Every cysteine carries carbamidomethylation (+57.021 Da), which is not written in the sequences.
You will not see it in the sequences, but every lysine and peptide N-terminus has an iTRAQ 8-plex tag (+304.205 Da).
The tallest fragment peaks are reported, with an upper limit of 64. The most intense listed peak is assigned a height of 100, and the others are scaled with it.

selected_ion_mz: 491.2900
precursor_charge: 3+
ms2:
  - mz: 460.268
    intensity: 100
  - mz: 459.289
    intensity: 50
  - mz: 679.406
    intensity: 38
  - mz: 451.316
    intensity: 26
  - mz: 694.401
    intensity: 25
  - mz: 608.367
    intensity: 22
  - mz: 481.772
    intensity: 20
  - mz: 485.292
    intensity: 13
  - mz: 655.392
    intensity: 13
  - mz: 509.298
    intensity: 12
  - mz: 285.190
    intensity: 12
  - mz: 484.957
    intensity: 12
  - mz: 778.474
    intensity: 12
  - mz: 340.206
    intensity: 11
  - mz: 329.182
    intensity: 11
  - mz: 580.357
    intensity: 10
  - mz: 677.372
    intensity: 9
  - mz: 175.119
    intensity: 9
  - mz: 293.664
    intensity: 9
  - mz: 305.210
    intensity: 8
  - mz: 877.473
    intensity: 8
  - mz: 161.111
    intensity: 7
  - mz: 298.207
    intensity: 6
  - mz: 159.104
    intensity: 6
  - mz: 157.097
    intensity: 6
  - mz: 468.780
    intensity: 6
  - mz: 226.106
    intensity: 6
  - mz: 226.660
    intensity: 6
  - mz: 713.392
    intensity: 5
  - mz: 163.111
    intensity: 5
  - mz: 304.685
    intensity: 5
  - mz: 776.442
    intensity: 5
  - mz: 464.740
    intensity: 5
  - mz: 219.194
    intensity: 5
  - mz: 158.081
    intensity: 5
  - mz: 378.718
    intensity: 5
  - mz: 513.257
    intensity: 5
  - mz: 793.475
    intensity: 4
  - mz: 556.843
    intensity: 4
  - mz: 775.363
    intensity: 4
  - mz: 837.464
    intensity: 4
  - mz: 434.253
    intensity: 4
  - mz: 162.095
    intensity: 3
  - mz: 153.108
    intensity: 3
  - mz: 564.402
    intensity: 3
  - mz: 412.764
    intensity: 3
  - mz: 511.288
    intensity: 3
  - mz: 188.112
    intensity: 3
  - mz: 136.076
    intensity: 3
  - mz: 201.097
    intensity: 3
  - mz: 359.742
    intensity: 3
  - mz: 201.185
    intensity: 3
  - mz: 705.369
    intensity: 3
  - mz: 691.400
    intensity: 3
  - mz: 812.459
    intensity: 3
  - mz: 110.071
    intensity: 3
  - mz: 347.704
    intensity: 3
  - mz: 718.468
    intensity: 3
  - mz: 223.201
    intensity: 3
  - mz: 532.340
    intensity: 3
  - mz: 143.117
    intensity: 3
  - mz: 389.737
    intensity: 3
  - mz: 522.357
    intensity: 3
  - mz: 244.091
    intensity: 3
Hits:
1. GFVAVNEK, 90%
Formula: C53[13C]14H110N16[15N]2O18
Precursor error: -11.8 ppm
Intensity explained: 31%
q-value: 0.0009
Order not shown by the fragments: G1-F2
Peaks accounted for: 451.316: y1 +K; 580.357: y2 +E; 694.401: y3 +N; 347.704: y3^2; 793.475: y4 +V; 509.298: b2 +GF; 608.367: b3 +V; 679.406: b4 +A; 778.474: b5 +V; 677.372: y3-NH3; 776.442: y4-NH3; 485.292: prec-H2O^3; 305.210: cleaved tag

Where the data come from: Organism(s): Phaeodactylum tricornutum. The enzyme used for digestion was trypsin. Instrument used: LTQ Orbitrap Velos.